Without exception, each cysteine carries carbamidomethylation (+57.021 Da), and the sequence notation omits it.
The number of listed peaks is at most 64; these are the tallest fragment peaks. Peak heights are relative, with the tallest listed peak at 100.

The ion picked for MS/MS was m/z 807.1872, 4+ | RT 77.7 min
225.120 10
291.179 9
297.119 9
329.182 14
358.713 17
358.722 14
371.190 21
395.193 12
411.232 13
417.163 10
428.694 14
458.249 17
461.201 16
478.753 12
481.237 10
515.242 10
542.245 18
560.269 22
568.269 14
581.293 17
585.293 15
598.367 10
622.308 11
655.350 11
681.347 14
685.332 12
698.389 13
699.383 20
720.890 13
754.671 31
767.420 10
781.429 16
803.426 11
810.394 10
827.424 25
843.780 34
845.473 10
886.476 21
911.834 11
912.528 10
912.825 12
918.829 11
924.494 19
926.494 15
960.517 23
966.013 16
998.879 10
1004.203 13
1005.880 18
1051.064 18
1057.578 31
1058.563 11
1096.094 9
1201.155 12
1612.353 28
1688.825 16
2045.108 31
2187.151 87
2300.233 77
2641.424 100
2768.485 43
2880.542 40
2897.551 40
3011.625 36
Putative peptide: SQLQQLEVISGLSAEEAKEQLVEGLKAEAK, probability 90%
Elemental formula: C139H237N37O50 | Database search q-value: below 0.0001 | Order taken from the database: S1-L3, S10-A14, E15-V22, G24-A27, E28-K30
Peak annotations:
358.72 → y7++
845.47 → y8+
886.48 → y16++
2187.15 → y21+
2300.23 → y22+
767.42 → y22+++
2641.42 → y25+
2897.55 → y27+
329.18 → b3+
585.29 → b5+
698.39 → b6+
827.42 → b7+
926.49 → b8+
960.52 → b27+++
2880.54 → y27-NH3+
568.27 → b5-NH3+
810.39 → b7-NH3+
371.19 → int. QLE
417.16 → int. SAEE

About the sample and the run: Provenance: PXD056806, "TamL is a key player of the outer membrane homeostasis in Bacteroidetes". The sample material stems from Flavobacterium johnsoniae. Recorded for this sample: medium: CYE medium. Cleavage enzyme: trypsin. Recorded on timsTOF Pro.